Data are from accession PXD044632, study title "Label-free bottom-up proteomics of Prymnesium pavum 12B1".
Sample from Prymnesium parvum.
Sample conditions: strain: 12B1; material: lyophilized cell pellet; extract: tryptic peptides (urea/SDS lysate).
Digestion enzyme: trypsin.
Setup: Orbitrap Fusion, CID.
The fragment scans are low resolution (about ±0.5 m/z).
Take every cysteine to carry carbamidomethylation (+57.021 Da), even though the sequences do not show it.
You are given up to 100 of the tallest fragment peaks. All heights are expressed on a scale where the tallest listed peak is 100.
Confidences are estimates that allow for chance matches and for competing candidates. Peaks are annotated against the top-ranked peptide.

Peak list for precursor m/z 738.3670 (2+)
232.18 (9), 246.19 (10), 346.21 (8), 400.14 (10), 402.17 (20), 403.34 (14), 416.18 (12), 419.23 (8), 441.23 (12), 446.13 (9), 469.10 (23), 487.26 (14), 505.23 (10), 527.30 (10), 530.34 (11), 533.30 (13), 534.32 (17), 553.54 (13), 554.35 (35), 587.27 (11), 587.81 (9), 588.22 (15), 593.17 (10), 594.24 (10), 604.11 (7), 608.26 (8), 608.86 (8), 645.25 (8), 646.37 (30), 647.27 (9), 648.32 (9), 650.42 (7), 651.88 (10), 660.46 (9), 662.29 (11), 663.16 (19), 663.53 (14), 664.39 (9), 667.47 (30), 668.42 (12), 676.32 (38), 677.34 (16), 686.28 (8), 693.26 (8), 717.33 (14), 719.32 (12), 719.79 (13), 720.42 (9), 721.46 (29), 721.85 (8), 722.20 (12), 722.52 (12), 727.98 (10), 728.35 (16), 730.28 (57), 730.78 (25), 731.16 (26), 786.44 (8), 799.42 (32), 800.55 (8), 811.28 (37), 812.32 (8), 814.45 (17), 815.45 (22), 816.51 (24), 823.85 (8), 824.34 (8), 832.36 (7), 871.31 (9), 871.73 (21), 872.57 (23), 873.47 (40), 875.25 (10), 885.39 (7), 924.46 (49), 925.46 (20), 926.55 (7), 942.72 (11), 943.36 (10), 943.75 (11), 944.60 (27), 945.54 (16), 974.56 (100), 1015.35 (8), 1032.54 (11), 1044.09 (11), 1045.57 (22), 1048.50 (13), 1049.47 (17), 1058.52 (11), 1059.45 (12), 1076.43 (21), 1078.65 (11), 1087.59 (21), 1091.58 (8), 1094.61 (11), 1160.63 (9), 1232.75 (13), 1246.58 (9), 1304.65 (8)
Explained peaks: 232.18 [y2 +GR], 402.17 [y4 +GI], 533.30 [y5 +M], 646.37 [y6 +L], 717.33 [y7 +A], 814.45 [y8 +P], 871.31 [y9 +G], 942.72 [y10 +A], 419.23 [b4], 534.32 [b5 +D], 662.29 [b7 +AG], 943.36 [b10 +PAL], 587.27 [b6-H2O], 730.28 [prec-NH3++], 647.27 [y6 13C]
Plausible peptides:
  SVMTDAGPALMGIGR | 90%
Elemental formula: C61H106N18O20S2
Calculated monoisotopic mass: 1474.7272 Da
Precursor error: -5.3 ppm
Matched intensity: 16%
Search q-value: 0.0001
Protein: Plastid division protein FtsZ (AB1Y20_001386, A0AB34KD90)
Precursor neutral mass: 1474.719 Da
Order not fixed by the main ion series: S1-T4, G12-I13, G14-R15